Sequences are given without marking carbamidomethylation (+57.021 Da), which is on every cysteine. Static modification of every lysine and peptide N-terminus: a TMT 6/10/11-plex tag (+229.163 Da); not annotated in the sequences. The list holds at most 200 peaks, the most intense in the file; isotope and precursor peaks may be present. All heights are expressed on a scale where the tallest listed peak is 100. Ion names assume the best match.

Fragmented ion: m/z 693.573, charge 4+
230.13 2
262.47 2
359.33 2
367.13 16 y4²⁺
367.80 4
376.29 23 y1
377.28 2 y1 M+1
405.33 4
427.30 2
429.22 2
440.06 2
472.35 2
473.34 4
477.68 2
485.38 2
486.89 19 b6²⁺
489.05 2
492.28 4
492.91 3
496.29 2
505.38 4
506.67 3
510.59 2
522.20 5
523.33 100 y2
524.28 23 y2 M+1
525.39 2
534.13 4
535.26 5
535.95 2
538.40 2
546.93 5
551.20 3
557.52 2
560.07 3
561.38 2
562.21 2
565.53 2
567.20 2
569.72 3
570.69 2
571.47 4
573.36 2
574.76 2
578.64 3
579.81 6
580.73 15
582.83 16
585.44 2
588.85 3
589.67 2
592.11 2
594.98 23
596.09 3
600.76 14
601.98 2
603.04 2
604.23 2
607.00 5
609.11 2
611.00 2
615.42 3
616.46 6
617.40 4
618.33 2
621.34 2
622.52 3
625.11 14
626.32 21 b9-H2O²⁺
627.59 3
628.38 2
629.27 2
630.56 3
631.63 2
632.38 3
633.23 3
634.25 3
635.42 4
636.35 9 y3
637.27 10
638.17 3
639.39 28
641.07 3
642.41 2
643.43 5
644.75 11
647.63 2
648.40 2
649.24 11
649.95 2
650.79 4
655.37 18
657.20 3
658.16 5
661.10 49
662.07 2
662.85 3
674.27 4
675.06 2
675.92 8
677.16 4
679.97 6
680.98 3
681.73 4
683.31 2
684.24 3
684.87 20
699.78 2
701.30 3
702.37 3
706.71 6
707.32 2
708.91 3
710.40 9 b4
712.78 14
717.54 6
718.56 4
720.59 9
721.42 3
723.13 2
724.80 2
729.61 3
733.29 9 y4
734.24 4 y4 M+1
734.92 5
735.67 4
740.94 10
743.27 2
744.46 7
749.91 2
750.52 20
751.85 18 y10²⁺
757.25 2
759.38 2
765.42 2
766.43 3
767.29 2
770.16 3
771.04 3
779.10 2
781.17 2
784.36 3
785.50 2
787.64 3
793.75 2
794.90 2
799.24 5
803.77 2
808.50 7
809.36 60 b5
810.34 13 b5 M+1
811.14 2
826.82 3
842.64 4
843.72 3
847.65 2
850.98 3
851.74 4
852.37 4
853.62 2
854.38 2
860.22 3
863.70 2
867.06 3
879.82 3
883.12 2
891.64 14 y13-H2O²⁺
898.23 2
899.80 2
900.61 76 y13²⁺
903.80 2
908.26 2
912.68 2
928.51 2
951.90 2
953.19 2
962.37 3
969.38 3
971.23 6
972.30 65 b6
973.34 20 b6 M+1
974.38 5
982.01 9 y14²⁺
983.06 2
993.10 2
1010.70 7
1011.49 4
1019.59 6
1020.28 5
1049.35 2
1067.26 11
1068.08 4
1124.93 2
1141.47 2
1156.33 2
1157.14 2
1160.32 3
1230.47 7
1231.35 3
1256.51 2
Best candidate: DSDYVYPSLES[Phospho]DEDNPIFK (75%); or DSDYVYPS[Phospho]LESDEDNPIFK (20%)
Organism: Homo sapiens
Measured neutral mass: 2770.263 Da

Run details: The sample was taken from Homo sapiens. The digesting enzyme was trypsin. Note that the data were acquired on Orbitrap Fusion Lumos with CID fragmentation. Fragment tolerance: 0.5 m/z.